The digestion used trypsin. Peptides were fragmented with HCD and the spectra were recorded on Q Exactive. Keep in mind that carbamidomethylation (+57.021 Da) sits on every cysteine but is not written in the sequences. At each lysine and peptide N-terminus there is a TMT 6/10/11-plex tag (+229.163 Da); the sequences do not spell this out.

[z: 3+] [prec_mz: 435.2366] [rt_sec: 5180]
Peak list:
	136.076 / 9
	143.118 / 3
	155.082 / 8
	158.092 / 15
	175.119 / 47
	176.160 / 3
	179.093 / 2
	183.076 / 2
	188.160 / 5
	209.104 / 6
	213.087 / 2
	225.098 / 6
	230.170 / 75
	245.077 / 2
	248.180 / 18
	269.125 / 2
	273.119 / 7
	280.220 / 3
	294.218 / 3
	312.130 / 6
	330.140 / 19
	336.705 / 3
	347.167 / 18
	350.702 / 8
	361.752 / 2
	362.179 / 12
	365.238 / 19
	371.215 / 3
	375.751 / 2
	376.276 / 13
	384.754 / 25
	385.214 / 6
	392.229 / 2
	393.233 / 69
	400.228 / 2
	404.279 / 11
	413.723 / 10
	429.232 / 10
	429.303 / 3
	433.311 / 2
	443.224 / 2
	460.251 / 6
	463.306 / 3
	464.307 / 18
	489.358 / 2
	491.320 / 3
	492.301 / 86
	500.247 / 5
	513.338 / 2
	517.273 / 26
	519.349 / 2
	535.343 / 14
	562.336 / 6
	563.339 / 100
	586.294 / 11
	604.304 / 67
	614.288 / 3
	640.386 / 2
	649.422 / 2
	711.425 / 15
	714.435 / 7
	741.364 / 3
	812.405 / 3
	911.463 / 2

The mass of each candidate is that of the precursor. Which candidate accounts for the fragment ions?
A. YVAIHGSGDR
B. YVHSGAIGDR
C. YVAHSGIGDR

C, which is YVAHSGIGDR. The b and y ions that match come to 8 for A, 7 for B and 12 for C.

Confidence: 99%
Peaks accounted for:
m/z 136.076: Y immonium
m/z 158.092: y1-NH3+
m/z 175.119: y1+
m/z 209.104: internal AH
m/z 225.098: internal HS
m/z 230.170: whole tag
m/z 273.119: y2-NH3+
m/z 330.140: y3-NH3+
m/z 347.167: y3+
m/z 350.702: b4++
m/z 362.179: y7-H2O++
m/z 365.238: a1+
m/z 385.214: b5-H2O++
m/z 393.233: b1+
m/z 413.723: b6-H2O++
m/z 429.232: prec-H2O+++
m/z 443.224: y4-NH3+
m/z 460.251: y4+
m/z 464.307: a2+
m/z 492.301: b2+
m/z 500.247: y5-NH3+
m/z 517.273: y5+
m/z 535.343: a3+
m/z 563.339: b3+
m/z 586.294: y6-H2O+
m/z 604.304: y6+
m/z 741.364: y7+
m/z 812.405: y8+
m/z 911.463: y9+